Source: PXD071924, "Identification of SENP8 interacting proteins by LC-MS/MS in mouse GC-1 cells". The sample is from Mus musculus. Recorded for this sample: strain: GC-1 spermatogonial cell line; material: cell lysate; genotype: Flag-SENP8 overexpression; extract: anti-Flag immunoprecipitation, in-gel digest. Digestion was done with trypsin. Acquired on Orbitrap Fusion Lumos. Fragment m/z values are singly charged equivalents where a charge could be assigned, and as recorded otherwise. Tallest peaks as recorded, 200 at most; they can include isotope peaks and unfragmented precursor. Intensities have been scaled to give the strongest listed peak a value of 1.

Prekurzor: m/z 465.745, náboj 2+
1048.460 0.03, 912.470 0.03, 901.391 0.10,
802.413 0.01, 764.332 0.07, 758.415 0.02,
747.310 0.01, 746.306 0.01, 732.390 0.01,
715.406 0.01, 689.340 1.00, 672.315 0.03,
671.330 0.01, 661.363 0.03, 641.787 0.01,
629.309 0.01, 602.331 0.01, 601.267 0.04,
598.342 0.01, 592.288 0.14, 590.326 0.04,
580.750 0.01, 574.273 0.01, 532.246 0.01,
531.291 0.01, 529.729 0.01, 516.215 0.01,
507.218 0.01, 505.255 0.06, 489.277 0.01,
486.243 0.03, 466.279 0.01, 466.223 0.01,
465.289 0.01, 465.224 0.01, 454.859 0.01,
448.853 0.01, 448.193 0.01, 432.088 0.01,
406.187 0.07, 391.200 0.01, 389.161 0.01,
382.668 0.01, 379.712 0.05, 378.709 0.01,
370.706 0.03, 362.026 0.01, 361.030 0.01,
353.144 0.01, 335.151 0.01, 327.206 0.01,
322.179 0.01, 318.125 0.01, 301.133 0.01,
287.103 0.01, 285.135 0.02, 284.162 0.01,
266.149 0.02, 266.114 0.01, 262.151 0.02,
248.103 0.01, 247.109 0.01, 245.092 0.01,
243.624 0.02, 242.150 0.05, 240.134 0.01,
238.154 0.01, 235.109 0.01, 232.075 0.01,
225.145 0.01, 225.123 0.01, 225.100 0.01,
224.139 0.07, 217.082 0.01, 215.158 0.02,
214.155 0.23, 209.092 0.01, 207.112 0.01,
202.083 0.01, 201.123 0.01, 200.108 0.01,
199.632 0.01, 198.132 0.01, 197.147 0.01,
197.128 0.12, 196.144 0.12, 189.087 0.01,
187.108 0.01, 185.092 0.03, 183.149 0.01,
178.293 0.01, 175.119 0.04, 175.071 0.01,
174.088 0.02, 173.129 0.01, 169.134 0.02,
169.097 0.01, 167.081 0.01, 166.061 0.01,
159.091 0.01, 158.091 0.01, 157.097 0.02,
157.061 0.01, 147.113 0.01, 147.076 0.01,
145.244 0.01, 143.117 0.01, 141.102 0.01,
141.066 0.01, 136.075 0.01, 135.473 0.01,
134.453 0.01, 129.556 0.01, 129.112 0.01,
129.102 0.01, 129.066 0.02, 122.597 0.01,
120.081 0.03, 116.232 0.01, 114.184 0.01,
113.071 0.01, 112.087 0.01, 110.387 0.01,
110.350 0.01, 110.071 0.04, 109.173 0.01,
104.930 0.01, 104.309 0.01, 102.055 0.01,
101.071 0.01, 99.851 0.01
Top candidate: QLPSVAC(+57.02)R 99%
PTMs: carbamidomethylation on C7; Formula: C38H67N13O12S; Monoisotopic mass: 929.4753 Da; Cleavages seen: 6 of 7; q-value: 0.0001; Taxon: Mus musculus; Measured neutral mass: 929.475 Da; Order not fixed by the main ion series: Q1-L2
Fragment matches: 175.119 is y1; 335.151 is y2; 406.187 is y3; 505.255 is y4; 592.288 is y5; 689.340 is y6; 242.150 is b2; 158.091 is y1-NH3; 318.125 is y2-NH3; 389.161 is y3-NH3; 574.273 is y5-H2O; 671.330 is y6-H2O; 672.315 is y6-NH3; 224.139 is b2-H2O; 225.123 is b2-NH3; 322.179 is b3-NH3; 101.071 is a1; 214.155 is a2; 157.097 is int. PS-CO; 167.081 is int. PS-H2O; 169.097 is int. SV-H2O; 185.092 is int. PS; 187.108 is int. SV; 232.075 is int. AC(+57.02); 266.149 is int. PSV-H2O; 284.162 is int. PSV; 112.087 is immonium R-NH3; 129.112 is immonium R; 215.158 is a2 M+1; 225.145 is b2-H2O M+1